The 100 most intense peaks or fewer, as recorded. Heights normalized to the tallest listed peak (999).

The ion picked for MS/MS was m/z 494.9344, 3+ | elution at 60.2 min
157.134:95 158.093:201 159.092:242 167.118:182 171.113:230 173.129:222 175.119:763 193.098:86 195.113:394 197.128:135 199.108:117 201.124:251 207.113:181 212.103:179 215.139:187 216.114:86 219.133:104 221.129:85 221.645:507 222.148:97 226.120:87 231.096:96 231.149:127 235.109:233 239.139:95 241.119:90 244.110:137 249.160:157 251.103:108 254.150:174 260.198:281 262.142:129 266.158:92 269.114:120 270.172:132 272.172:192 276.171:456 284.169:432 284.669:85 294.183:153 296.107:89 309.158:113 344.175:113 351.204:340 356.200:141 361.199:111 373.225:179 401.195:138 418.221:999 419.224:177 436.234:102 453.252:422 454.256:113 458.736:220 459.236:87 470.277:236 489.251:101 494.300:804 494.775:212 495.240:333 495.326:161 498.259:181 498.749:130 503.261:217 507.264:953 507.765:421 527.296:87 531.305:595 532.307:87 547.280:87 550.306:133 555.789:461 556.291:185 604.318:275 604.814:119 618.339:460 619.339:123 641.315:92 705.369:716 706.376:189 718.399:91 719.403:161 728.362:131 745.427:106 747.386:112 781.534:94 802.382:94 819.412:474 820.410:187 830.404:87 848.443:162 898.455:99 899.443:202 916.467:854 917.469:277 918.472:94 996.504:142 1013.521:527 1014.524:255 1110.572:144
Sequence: FKPPPPNSSIGWR
Confidence: confident, 99%
Alternative assignments: n/a
Precursor mass error: +2.3 ppm
Matched intensity: 68%
Bonds covered: 11 of 12
Measured neutral mass: 1481.781 Da
Residues whose order the peaks leave open: F1-K2
Peak labels: y1 = 175.119, y2 = 361.199, y3 = 418.221, y4 = 531.305, y4^2+ = 266.158, y5 = 618.339, y6 = 705.369, y7 = 819.412, y8 = 916.467, y8^2+ = 458.736, y9 = 1013.521, y9^2+ = 507.264, y10 = 1110.572, y10^2+ = 555.789, y11^2+ = 604.318, b2 = 276.171, b3 = 373.225, b4 = 470.277, b5^2+ = 284.169, y1-17 = 158.093, y2-17 = 344.175, y3-17 = 401.195, y7-17 = 802.382, y8-18 = 898.455, y8-17 = 899.443, y9-18^2+ = 498.259, y9-17^2+ = 498.749, y10-17^2+ = 547.280, b3-17 = 356.200, b4-17 = 453.252, b5-17 = 550.306, internal PP-28 = 167.118, internal IG = 171.113, internal SI-28 = 173.129, internal PP = 195.113, internal SI = 201.124, internal PN = 212.103, internal GW-28 = 216.114, internal GW = 244.110, internal PPN = 309.158, internal PPPPN = 503.261, Imm-W = 159.092, b5^2+ M+1 = 284.669, y3 M+1 = 419.224, b4-17 M+1 = 454.256, y8^2+ M+1 = 459.236, y9^2+ M+1 = 507.765, y4 M+1 = 532.307, y10^2+ M+1 = 556.291, y5 M+1 = 619.339, y6 M+1 = 706.376, y7 M+1 = 820.410, y8 M+1 = 917.469, y8 M+2 = 918.472, y9 M+1 = 1014.524

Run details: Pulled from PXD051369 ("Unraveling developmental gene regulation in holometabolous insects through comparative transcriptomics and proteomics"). This sample is of Bombyx mori origin. Conditions of this sample: material: whole animal; time: pupa, day 3 post-pupation; stage: pupa. The protease used was trypsin. Fragment spectra were generated by HCD and measured on Orbitrap Exploris 480.